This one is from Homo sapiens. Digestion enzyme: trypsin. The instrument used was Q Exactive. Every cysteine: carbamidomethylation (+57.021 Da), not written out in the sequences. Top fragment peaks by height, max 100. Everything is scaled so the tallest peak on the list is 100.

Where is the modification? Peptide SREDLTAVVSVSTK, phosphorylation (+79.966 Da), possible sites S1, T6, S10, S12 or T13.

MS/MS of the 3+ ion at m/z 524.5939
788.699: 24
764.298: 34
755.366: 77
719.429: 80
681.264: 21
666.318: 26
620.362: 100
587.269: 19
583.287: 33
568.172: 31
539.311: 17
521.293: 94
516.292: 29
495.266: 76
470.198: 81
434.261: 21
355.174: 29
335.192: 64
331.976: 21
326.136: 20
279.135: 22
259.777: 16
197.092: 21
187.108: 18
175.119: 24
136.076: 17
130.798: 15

S[Phospho]REDLTAVVSVSTK, modified at S1. With the modification on S1 there is a fit to b4 at 568.172 and b5 at 681.264; with it on T6 there is not. Judged by y5 at 521.293, y6 at 620.362 and y7 at 719.429, the fit is to S1 and not to S10. Checked against y5 at 521.293, y6 at 620.362 and y7 at 719.429: S1 fits, no fit for S12.

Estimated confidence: 99%
What each peak is:
187.108  VS internal
335.192  y3
355.174  b3-H3PO4
434.261  y4
470.198  b4-H3PO4
521.293  y5
568.172  b4
583.287  b5-H3PO4
620.362  y6
681.264  b5
719.429  y7
755.366  b7-H3PO4
764.298  b6-H2O